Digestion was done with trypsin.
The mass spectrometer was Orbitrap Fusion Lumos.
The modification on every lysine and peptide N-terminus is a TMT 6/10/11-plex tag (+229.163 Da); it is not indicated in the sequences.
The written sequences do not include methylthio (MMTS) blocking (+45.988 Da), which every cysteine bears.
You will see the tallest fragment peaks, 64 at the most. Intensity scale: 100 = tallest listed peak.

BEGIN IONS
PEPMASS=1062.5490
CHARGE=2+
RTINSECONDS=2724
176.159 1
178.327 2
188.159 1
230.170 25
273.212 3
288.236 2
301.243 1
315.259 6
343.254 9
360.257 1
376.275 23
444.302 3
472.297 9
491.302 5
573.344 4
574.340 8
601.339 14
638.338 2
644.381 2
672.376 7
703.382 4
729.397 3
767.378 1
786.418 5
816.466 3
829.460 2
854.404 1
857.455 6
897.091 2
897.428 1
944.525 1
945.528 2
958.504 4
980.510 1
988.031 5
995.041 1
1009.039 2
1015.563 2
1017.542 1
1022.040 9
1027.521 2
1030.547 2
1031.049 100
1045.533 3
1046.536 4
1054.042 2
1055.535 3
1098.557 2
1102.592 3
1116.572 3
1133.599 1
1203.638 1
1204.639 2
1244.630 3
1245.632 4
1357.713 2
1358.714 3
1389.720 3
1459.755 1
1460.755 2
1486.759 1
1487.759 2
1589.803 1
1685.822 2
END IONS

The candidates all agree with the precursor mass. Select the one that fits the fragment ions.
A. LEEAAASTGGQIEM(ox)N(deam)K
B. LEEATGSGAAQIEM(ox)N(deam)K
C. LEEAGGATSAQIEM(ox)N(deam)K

Option C: LEEAGGATSAQIEM(ox)N(deam)K.

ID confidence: 0.99
Fragment ions:
m/z 376.275: y1
m/z 491.302: y2
m/z 638.338: y3
m/z 767.378: y4
m/z 343.254: b1
m/z 472.297: b2
m/z 601.339: b3
m/z 672.376: b4
m/z 729.397: b5
m/z 786.418: b6
m/z 857.455: b7
m/z 958.504: b8
m/z 1045.533: b9
m/z 1116.572: b10
m/z 1244.630: b11
m/z 1357.713: b12
m/z 1486.759: b13
m/z 574.340: y3-CH4SO
m/z 703.382: y4-CH4SO
m/z 816.466: y5-CH4SO
m/z 944.525: y6-CH4SO
m/z 1015.563: y7-CH4SO
m/z 1102.592: y8-CH4SO
m/z 1203.638: y9-CH4SO
m/z 1459.755: y13-CH4SO
m/z 1027.521: b9-H2O
m/z 1098.557: b10-H2O
m/z 315.259: a1
m/z 444.302: a2
m/z 573.344: a3
m/z 644.381: a4
m/z 829.460: a7
m/z 1017.542: a9
m/z 1030.547: prec-CH4SO 2+
m/z 1054.042: prec-NH3 2+
m/z 230.170: tag ion
m/z 1245.632: b11 13C
m/z 1358.714: b12 13C
m/z 1460.755: y13-CH4SO 13C
m/z 1487.759: b13 13C